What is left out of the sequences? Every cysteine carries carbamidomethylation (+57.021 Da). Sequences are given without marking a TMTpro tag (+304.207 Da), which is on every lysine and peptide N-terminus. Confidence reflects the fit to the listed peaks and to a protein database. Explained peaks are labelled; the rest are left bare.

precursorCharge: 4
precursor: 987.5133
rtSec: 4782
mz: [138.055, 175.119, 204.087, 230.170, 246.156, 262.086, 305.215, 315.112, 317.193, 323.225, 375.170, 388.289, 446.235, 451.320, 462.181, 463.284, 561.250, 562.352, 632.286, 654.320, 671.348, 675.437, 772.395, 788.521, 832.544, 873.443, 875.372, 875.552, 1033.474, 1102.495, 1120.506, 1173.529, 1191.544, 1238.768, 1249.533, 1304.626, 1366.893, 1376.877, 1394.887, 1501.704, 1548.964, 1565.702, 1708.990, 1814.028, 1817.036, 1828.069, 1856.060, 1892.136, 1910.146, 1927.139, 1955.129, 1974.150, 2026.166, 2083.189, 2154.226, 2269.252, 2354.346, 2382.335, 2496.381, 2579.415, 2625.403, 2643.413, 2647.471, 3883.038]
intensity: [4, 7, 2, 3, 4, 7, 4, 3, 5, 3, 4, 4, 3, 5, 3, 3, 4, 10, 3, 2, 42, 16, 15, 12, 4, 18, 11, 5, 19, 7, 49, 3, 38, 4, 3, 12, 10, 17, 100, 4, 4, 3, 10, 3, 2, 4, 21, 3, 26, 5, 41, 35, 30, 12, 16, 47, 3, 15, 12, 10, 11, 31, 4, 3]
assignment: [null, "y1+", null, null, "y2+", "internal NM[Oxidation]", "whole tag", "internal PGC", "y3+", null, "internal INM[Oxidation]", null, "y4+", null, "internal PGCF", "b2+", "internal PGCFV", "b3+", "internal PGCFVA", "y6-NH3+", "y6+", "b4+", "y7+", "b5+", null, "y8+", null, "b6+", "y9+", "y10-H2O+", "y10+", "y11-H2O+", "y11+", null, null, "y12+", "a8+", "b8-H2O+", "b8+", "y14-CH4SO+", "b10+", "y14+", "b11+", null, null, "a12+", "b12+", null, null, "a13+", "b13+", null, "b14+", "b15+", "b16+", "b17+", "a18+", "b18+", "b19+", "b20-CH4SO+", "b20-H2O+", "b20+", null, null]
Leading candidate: SAVLISSKPGCFVAGADINM[Oxidation]LASCTTPQEAAR
Confidence: 99%
Mods: oxidation on M20; Molecular formula: C156[13C]14H282N42[15N]4O54S3; Precursor error: -0.2 ppm; Backbone bonds with an ion: 27 of 31; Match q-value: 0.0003; Precursor neutral mass: 3946.024 Da; Order not fixed by the main ion series: S1-A2, S7-K8, P9-G10, P27-Q28

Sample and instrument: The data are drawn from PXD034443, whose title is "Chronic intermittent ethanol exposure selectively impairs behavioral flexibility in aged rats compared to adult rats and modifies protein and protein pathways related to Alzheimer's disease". Origin (species): Rattus norvegicus. Experimental condition: material: hippocampus; time: aged (70 weeks old at start); tmt mix: ethanol gavage and water gavage rats; fraction: 13. Proteins were proteolysed with trypsin. The experiment used Q Exactive HF as its mass spectrometer.